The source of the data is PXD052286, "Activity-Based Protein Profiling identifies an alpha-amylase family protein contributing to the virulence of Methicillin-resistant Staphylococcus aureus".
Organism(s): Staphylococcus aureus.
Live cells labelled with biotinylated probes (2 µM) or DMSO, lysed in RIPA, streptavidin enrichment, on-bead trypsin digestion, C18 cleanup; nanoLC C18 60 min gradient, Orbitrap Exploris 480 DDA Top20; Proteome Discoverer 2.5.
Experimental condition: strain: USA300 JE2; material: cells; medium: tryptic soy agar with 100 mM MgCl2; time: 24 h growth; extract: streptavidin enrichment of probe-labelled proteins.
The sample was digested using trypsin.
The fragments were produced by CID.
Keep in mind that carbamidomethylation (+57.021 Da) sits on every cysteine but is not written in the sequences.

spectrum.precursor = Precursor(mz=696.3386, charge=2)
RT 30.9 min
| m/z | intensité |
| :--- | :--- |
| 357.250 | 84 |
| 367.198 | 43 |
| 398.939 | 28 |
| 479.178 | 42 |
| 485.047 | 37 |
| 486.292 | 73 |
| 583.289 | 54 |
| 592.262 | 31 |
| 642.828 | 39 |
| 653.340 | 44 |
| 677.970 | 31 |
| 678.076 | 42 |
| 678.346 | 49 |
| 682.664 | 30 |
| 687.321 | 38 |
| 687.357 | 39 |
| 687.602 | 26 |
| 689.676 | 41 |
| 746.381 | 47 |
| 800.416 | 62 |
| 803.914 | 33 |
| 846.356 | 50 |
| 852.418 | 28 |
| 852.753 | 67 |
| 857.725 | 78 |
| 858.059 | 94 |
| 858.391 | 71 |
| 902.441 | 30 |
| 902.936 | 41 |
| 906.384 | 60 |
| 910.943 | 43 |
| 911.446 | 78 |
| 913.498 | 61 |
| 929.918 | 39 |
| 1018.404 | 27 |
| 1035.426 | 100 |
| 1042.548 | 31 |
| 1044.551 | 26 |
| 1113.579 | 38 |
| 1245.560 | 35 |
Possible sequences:
- DYAEIENAEPLK	99%
Modified residues: none
Elemental formula: C61H94N14O23
Monoisotopic mass: 1390.6616 Da
Precursor mass error: +0.7 ppm
Intensity explained: 34%
Backbone bonds with an ion: 7 of 11
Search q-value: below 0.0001
Order not fixed by the main ion series: D1-Y2, E6-A8, P10-L11
What each peak is:
m/z 357.250: y3
m/z 486.292: y4
m/z 800.416: y7
m/z 913.498: y8
m/z 1042.548: y9
m/z 1113.579: y10
m/z 479.178: b4
m/z 592.262: b5
m/z 906.384: b8
m/z 1035.426: b9
m/z 1245.560: b11
m/z 1018.404: b9-NH3